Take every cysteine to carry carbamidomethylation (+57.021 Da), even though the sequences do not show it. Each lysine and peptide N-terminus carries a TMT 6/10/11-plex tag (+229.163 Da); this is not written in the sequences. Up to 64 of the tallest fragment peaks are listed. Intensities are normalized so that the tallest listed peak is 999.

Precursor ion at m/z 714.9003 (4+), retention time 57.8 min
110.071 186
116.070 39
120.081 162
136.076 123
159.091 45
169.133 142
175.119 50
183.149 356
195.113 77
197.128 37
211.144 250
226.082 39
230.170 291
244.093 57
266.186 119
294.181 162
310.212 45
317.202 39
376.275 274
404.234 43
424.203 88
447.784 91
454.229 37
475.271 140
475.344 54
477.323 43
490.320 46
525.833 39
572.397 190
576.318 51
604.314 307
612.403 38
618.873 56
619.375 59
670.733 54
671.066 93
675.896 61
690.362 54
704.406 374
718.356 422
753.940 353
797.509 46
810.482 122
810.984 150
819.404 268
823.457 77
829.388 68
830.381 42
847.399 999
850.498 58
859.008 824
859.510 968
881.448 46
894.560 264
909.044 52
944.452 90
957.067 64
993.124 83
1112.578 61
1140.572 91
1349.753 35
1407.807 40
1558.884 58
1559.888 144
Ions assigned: {"376.275": "y_1", "475.344": "y_2", "572.397": "y_3", "797.509": "y_5", "894.560": "y_6", "447.784": "y_6++", "525.833": "y_7++", "618.873": "y_8++", "675.896": "y_9++", "1407.807": "y_10", "704.406": "y_10++", "753.940": "y_11++", "810.482": "y_12++", "859.008": "y_13++", "957.067": "y_15++", "670.733": "y_16+++", "317.202": "b_1", "404.234": "b_2", "475.271": "b_3", "604.314": "b_4", "718.356": "b_5", "847.399": "b_6", "944.452": "b_7", "1140.572": "b_9", "850.498": "y_13-NH3++", "829.388": "b_6-H2O", "576.318": "a_4", "690.362": "a_5", "819.404": "a_6", "1112.578": "a_9", "169.133": "internal PV-CO", "183.149": "internal PL-CO", "195.113": "internal PP", "197.128": "internal PV", "211.144": "internal PL", "226.082": "internal EN-H2O", "244.093": "internal EN", "294.181": "internal PPV", "310.212": "internal VPL", "159.091": "immonium W", "230.170": "whole tag", "619.375": "y_8++ M+1", "671.066": "y_16+++ M+1", "810.984": "y_12++ M+1", "859.510": "y_13++ M+1"}
ID: SSAENEPPVPLVGNWRPPQPVK - 99%
Modifications: only the fixed ones
Precursor error: +0.7 ppm
Specificity: one end was not made by the enzyme
Stretches of unproven order: P8-V9, P18-Q19

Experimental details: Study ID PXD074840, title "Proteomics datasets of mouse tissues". The sample material stems from Mus musculus. The sample was digested using trypsin. The instrument in this experiment was Orbitrap Exploris 240; ions were fragmented by HCD.